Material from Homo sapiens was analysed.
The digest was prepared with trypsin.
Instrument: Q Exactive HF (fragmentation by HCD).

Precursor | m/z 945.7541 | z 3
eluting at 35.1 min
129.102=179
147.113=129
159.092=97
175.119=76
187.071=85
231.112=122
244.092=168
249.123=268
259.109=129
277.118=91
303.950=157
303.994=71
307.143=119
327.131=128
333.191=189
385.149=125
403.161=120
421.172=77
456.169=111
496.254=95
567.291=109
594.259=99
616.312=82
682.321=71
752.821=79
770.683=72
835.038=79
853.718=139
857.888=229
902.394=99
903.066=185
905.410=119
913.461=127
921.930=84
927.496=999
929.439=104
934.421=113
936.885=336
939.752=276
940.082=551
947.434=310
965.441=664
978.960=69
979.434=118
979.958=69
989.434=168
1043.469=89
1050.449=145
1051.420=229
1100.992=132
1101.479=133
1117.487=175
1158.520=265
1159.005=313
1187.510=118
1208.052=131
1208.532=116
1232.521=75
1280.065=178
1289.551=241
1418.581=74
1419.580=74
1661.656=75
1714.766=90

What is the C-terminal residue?
Lysine, symbol K.

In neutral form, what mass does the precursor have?
2834.240 Da = 3 × (m/z − 1.00728).

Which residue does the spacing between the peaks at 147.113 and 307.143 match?
Here the gap is 160.030, a match for cysteine (C) with carbamidomethylation with its residue mass of 160.031.

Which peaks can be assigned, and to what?
147.113 -> y1; 307.143 -> y2; 1050.449 -> y8; 1187.510 -> y9; 594.259 -> y9++; 752.821 -> y11++; 1714.766 -> y13; 857.888 -> y13++; 921.930 -> y14++; 978.960 -> y15++; 1043.469 -> y16++; 1100.992 -> y17++; 1158.520 -> y18++; 1208.052 -> y19++; 1280.065 -> y21++; 853.718 -> y21+++; 277.118 -> b2; 421.172 -> b4; 129.102 -> y1-H2O; 259.109 -> b2-H2O; 403.161 -> b4-H2O; 249.123 -> a2; 939.752 -> p-H2O+++; 940.082 -> p-NH3+++; 159.092 -> imm. W

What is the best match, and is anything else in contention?
  EFGSVDDENKPIWMHAEEREEC(cam)K | high